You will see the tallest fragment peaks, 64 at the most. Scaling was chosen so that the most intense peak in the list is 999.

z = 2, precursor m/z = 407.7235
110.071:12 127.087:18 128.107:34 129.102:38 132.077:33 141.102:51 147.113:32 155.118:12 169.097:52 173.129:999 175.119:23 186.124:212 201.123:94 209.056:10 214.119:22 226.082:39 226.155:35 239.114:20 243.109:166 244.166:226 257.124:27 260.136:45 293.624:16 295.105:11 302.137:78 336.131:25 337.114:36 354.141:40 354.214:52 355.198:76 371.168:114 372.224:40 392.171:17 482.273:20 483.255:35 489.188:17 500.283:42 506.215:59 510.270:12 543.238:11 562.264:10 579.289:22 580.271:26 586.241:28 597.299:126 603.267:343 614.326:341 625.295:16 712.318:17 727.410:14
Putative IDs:
1. SLNQQPK (99%)
Modifications: none | Calculated monoisotopic mass: 813.4345 Da | Error: -2.5 ppm | Explained intensity: 64% | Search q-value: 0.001 | Order not fixed by the main ion series: none
Marked peaks:
129.102 y1-H2O
147.113 y1
173.129 a2
201.123 b2
226.155 y2-H2O
243.109 internal NQ
244.166 y2
257.124 internal QQ
354.214 y3-H2O
355.198 y3-NH3
371.168 internal NQQ
372.224 y3
482.273 y4-H2O
483.255 y4-NH3
500.283 y4
597.299 y5-NH3
614.326 y5
727.410 y6

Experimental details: Digestion enzyme: trypsin. Note that the instrument was Q Exactive.